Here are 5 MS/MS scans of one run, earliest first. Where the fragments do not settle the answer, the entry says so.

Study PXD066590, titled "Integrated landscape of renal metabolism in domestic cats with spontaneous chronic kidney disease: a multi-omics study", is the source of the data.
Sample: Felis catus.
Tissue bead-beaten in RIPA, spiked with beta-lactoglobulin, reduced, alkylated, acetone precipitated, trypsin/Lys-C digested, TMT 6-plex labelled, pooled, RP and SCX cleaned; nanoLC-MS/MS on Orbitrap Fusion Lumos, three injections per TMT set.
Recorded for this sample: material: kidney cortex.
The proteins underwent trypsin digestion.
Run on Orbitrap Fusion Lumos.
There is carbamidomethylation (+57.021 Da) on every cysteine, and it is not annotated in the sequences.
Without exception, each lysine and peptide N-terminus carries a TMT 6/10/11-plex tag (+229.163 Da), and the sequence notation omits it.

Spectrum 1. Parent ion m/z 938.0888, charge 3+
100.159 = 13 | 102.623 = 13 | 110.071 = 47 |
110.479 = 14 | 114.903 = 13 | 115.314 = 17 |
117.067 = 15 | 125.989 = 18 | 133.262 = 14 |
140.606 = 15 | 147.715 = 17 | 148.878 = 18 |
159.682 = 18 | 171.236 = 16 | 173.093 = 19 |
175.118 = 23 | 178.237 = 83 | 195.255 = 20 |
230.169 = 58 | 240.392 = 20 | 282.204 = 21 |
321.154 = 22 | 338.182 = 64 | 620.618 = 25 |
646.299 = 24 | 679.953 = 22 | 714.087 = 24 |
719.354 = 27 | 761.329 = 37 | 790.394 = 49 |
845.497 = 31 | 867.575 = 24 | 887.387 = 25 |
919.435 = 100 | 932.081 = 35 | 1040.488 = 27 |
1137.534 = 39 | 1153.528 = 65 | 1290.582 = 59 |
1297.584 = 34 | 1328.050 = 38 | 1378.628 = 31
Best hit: VCTEAEFACHSHNECVALEYR with an M+1 precursor
Conf.: 90%
Lower-ranked matches: -
Cleavages seen: 9 of 20; Stretches of unproven order: V1-E4, F7-A8, H10-S11, N13-E19
Matched peaks:
ion	m/z
immonium H	110.07
y1	175.12
intact tag	230.17
y2-NH3	321.15
y2	338.18
b4	719.35
b11^2	761.33
b5	790.39
b6	919.44
parent-NH3^3	932.08
b8	1137.53
y9	1153.53
y10	1290.58
b9	1297.58

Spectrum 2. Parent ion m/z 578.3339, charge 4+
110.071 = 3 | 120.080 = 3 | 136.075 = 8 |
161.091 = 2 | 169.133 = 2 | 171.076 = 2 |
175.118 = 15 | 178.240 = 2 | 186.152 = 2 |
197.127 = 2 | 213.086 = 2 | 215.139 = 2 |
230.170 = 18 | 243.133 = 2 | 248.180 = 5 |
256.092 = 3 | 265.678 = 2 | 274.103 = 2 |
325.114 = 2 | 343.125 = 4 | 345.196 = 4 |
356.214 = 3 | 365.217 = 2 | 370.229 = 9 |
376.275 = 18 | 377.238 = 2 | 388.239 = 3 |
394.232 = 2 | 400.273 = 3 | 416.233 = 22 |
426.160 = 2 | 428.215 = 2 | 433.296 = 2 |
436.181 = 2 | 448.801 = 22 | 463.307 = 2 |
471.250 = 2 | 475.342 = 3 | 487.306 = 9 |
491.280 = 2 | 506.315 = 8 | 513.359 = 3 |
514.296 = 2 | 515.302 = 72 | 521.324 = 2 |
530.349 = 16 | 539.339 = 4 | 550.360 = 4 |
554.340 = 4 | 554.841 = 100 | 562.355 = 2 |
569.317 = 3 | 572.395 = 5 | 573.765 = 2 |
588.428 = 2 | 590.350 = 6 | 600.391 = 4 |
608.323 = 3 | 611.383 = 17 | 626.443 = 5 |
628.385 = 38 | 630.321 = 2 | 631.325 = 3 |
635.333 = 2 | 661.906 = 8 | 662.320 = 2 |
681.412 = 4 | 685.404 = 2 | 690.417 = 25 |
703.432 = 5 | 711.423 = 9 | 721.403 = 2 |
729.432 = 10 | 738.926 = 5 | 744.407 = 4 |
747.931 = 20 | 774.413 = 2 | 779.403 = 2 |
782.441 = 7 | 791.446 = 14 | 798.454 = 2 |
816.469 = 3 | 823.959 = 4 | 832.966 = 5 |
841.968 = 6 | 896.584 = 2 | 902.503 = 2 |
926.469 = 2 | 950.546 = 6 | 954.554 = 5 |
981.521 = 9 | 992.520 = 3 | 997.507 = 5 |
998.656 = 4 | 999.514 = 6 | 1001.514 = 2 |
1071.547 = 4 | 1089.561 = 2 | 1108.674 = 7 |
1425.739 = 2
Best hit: DAVITSN[Deamidated]GTLPDKYK
Conf.: 90%
Lower-ranked matches: -
Cleavages seen: 14 of 14; Stretches of unproven order: none
Matched peaks:
ion	m/z
immonium Y	136.08
int(IT-H2O)	197.13
int(PD)	213.09
int(IT)	215.14
intact tag	230.17
int(N[Deamidated]GT-H2O)	256.09
int(N[Deamidated]GT)	274.10
b1	345.20
y5^3	370.23
y1	376.28
a2	388.24
b2	416.23
y3^2	448.80
a3	487.31
y4^2	506.32
b3	515.30
y2-H2O	521.32
y2	539.34
y5^2	554.84
a4	600.39
y6^2	611.38
b4	628.39
y7^2	661.91
y8-H2O^2	681.41
y8^2	690.42
b5-H2O	711.42
b5	729.43
y9-H2O^2	738.93
y9^2	747.93
y10-H2O^2	782.44
y10^2	791.45
b6-H2O	798.45
b6	816.47
y11-H2O^2	832.97
y11^2	841.97
b9-H2O	1071.55
b9	1089.56
y5	1108.67

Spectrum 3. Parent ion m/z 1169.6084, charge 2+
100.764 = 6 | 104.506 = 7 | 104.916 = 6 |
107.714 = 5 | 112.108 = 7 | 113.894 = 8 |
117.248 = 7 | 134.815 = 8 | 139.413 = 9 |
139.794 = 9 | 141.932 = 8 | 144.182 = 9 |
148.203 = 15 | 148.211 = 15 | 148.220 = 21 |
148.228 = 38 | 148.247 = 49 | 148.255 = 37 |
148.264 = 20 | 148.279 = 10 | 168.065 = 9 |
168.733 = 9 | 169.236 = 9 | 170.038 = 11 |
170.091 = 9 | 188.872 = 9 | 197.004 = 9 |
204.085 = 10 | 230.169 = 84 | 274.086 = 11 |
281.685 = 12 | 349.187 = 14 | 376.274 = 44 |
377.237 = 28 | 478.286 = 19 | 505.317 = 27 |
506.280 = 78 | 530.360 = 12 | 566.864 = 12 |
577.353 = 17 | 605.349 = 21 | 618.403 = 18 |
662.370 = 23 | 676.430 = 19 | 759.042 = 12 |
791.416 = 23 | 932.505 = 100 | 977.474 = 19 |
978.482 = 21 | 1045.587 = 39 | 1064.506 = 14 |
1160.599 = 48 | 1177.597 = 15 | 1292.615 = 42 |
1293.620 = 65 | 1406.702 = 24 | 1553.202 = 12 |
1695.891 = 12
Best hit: FEVGEGESLDLPCGLEK with an M+1 precursor
Conf.: 99%
Lower-ranked matches: -
Cleavages seen: 13 of 16; Stretches of unproven order: G6-E7, P12-G14
Matched peaks:
ion	m/z
intact tag	230.17
y1	376.27
b1	377.24
a2	478.29
y2	505.32
b2	506.28
a3	577.35
b3	605.35
y3	618.40
b4	662.37
b5	791.42
y6	932.51
b7	977.47
b7+i	978.48
y7	1045.59
b8	1064.51
b9	1177.60
b10	1292.62
b10+i	1293.62

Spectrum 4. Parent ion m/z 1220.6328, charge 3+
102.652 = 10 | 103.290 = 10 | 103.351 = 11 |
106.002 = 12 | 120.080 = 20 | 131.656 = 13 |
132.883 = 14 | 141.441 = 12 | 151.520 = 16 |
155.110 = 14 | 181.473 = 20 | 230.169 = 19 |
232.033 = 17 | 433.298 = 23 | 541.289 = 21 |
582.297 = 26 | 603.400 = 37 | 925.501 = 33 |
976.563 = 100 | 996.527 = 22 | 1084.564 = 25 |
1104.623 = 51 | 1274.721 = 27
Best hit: SAFGFSVASIGDINQDGFQDVAVGAPFEGLGK with an M+1 precursor
Conf.: 60%
Lower-ranked matches: -
Matched peaks:
ion	m/z
immonium F	120.08
intact tag	230.17
y2	433.30
y4	603.40
b7	925.50
y7	976.56
b8	996.53
y9	1104.62
y11	1274.72

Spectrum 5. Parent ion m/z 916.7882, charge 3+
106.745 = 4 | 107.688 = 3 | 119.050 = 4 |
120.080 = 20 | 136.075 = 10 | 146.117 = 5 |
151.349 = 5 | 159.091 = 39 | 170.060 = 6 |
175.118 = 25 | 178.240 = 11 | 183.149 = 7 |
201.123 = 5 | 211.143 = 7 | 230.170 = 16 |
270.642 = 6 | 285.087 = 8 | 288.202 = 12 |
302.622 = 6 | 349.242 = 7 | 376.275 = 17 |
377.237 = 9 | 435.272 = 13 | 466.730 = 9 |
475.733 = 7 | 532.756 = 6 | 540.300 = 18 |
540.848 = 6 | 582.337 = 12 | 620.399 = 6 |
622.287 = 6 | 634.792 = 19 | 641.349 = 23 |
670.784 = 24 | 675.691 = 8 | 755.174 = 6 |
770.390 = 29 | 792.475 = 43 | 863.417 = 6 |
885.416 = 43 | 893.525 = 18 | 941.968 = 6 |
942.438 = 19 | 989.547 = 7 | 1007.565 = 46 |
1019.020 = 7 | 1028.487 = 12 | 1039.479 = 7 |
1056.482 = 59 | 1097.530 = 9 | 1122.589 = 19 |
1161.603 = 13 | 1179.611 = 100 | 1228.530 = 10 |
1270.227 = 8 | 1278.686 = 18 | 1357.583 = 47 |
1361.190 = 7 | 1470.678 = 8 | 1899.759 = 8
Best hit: FYTEDGNWDLVGN[Deamidated]NTPIFFIR
Conf.: 90%
Lower-ranked matches: -
Cleavages seen: 18 of 20; Stretches of unproven order: W8-D9, P16-I17
Matched peaks:
ion	m/z
immonium F	120.08
immonium Y	136.08
immonium W	159.09
y1	175.12
int(PI-CO)	183.15
int(PI)	211.14
intact tag	230.17
y2	288.20
a1	349.24
b1	377.24
y3	435.27
b2	540.30
y4	582.34
b3	641.35
b4	770.39
y6	792.48
b5	885.42
y7	893.53
b6	942.44
y8-H2O	989.55
y8	1007.57
a7	1028.49
b7	1056.48
y9	1122.59
y10-H2O	1161.60
y10	1179.61
y11	1278.69
b9	1357.58
b10	1470.68